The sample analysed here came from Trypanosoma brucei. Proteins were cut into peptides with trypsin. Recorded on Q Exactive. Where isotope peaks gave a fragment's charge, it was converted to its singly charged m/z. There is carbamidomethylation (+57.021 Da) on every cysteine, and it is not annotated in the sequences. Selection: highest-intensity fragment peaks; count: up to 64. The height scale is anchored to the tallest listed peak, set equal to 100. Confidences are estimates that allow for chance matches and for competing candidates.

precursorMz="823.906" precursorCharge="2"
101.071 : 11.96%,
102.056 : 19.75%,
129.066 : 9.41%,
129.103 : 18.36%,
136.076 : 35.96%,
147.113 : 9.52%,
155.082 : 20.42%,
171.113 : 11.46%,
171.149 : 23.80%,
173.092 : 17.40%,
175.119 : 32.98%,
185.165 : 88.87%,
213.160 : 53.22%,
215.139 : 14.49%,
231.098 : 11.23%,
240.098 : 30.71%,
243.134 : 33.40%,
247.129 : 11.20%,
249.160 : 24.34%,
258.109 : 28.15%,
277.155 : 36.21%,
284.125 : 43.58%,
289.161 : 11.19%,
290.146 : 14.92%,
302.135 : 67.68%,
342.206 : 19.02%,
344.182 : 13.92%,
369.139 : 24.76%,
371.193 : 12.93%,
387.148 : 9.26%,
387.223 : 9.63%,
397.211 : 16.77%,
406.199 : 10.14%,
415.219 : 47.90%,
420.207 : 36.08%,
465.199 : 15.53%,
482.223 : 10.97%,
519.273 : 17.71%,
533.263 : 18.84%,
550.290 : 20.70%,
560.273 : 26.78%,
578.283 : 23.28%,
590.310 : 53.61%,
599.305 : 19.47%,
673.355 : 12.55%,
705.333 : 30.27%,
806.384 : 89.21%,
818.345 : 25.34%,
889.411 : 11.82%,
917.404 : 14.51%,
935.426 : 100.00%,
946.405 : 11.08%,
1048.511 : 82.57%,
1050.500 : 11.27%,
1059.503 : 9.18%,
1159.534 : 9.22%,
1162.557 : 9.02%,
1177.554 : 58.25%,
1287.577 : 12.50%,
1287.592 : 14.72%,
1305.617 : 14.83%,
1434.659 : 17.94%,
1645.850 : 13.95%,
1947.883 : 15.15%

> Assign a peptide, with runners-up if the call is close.
1. VIEQELETDAVMNR - 99%

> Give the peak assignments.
[(101.07, "imm. Q"), (102.06, "imm. E"), (171.11, "AV internal"), (175.12, "y1"), (185.17, "a2"), (213.16, "b2"), (215.14, "IE-CO internal"), (231.10, "ET internal"), (240.10, "EQ-H2O internal"), (243.13, "IE internal"), (258.11, "EQ internal"), (289.16, "y2"), (342.21, "b3"), (344.18, "LET internal"), (371.19, "IEQ internal"), (420.21, "y3"), (519.27, "y4"), (590.31, "y5"), (599.31, "b5"), (705.33, "y6"), (806.38, "y7"), (935.43, "y8"), (1048.51, "y9"), (1159.53, "y10-H2O"), (1177.55, "y10"), (1287.59, "y11-H2O"), (1305.62, "y11"), (1434.66, "y12")]

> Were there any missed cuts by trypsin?
It has none.